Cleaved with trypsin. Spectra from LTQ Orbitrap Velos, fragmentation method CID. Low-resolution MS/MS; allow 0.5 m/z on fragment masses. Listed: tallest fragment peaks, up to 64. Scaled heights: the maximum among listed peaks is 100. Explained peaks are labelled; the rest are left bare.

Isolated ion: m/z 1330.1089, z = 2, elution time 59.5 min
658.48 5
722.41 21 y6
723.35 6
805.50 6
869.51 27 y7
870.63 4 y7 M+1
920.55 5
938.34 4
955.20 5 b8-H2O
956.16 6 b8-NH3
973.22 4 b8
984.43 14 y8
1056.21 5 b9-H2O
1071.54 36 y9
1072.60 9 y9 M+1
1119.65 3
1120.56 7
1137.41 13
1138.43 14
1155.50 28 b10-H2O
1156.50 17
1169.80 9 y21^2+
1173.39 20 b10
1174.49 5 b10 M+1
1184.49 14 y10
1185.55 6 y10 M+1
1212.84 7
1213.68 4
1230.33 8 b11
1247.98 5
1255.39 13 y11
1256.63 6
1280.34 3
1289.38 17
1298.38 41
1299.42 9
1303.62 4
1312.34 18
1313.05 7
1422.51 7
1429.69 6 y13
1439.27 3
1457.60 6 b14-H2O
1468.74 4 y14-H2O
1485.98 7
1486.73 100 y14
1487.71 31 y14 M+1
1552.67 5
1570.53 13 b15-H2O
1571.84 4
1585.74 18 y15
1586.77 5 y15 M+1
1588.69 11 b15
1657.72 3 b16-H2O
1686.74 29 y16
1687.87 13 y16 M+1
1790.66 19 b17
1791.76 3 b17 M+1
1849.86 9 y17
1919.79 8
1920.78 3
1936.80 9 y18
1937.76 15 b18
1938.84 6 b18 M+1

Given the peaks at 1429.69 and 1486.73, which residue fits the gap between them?
For a gap of 57.04, the match is glycine (G), with residue mass 57.02.

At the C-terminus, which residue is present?
Residue: lysine (K).

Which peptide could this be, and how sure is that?
M[Oxidation]SSWTNSYTVGSSALSDFPM[Oxidation]AIFK [almost certain]